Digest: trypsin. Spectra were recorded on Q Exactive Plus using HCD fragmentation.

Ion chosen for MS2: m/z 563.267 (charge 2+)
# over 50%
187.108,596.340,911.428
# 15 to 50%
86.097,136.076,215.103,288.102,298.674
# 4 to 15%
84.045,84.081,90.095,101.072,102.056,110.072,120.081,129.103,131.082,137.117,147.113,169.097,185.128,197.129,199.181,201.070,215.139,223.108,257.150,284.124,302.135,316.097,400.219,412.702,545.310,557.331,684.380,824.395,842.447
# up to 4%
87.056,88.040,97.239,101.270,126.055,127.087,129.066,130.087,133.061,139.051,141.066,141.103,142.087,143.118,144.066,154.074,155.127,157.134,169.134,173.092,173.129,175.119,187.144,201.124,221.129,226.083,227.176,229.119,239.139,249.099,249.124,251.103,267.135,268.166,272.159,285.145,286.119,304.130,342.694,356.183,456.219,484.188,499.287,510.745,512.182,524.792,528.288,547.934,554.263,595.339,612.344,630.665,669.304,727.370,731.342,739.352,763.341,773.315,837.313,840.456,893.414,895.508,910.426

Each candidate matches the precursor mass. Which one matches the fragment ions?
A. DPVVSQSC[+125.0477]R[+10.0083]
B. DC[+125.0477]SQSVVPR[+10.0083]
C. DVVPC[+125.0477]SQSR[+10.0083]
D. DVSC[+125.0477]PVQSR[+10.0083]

Result: D, DVSC[+125.0477]PVQSR[+10.0083]. Ion matches (b and y): 1 for A, 1 for B, 6 for C and 12 for D.

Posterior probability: 0.99
What each peak is:
84.045  imm(Q-NH3)
88.040  a1
101.072  imm(Q)
169.134  internal PV-CO
185.128  y1
187.108  a2
197.129  internal PV
215.103  b2
272.159  y2
284.124  b3-H2O
288.102  internal SC[+125.0477]-CO
298.674  y5^2+
302.135  b3
316.097  internal SC[+125.0477]
400.219  y3
412.702  y6^2+
456.219  y7^2+
499.287  y4
512.182  b4-H2O
554.263  precursor-H2O^2+
596.340  y5
824.395  y6
893.414  y7-H2O
911.428  y7